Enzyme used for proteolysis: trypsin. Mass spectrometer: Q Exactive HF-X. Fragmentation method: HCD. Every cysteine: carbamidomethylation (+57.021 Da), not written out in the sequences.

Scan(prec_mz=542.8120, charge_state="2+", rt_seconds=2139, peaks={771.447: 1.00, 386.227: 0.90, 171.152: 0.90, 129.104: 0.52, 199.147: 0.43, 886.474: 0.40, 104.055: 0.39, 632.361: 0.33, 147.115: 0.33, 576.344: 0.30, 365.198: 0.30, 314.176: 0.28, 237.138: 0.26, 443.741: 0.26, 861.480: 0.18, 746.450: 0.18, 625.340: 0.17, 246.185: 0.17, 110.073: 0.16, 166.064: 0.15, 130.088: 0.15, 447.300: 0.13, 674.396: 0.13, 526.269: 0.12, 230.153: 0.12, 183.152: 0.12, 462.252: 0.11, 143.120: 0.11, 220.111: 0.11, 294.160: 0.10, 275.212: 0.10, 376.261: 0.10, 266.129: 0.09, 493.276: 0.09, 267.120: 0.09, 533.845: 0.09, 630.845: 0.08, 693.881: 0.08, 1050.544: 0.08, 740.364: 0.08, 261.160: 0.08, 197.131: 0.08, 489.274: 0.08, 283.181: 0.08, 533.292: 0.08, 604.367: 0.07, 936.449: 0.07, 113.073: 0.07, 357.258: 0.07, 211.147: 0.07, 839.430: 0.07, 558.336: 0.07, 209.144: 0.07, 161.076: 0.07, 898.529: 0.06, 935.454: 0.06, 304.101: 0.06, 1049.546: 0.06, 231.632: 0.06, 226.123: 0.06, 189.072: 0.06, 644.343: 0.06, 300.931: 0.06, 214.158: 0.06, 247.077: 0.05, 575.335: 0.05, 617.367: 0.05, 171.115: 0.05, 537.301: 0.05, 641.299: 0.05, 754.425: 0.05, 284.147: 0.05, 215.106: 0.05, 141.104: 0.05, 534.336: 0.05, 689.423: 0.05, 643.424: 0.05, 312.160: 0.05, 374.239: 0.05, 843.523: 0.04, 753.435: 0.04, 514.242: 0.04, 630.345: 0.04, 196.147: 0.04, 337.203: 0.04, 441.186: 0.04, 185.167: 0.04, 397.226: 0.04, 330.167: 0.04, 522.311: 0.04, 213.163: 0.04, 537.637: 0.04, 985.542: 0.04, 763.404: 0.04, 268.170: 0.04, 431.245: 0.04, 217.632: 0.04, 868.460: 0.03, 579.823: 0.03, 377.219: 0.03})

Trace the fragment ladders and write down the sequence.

For precursor m/z 542.8120 and charge 2+: neutral mass 1083.609 Da.

From the C-terminus, the y series, with water plus one proton (19.018) as its origin:
y1 147.115: +128.097 = K
y2 246.185: +99.070 = V
y4 489.274: +243.089 = a gap that fits D + Q, or E + N, or G + W (order open)
y5 617.367: +128.093 = K
y6 674.396: +57.029 = G
y7 771.447: +97.051 = P
y8 886.474: +115.027 = D
y9 985.542: +99.068 = V
Last y ion to whole peptide (MH+): 99.07 = V

We read the b series from the N-terminus, starting from a proton (1.007):
b2 199.147: +198.140 = tentatively V + V
b3 314.176: +115.029 = D
b? 839.430: +525.254 = a gap that this step does not resolve
Gap from the last b ion to MH+ - H2O: 227.18 = a gap that fits K + V (order open)

Together the steps give VVDPGK{243.089}VK, with each open stretch written as its mass.

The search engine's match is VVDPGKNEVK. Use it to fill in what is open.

NE weighs 243.086, for the gap of 243.089.
Calculated mass 1083.592 Da; observed 1083.609 Da.

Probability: 0.99
Assigned peaks:
| m/z | ion |
|---|---|
| 129.104 | y1-H2O |
| 130.088 | y1-NH3 |
| 147.115 | y1 |
| 171.152 | a2 |
| 199.147 | b2 |
| 215.106 | VD internal |
| 246.185 | y2 |
| 283.181 | PGK internal |
| 312.160 | VDP internal |
| 314.176 | b3 |
| 377.219 | y7-H2O^2 |
| 386.227 | y7^2 |
| 397.226 | PGKN internal |
| 443.741 | y8^2 |
| 489.274 | y4 |
| 493.276 | y9^2 |
| 526.269 | PGKNE internal |
| 617.367 | y5 |
| 625.340 | PGKNEV internal |
| 674.396 | y6 |
| 753.435 | y7-H2O |
| 754.425 | y7-NH3 |
| 771.447 | y7 |
| 839.430 | b8 |
| 868.460 | y8-H2O |
| 886.474 | y8 |
| 985.542 | y9 |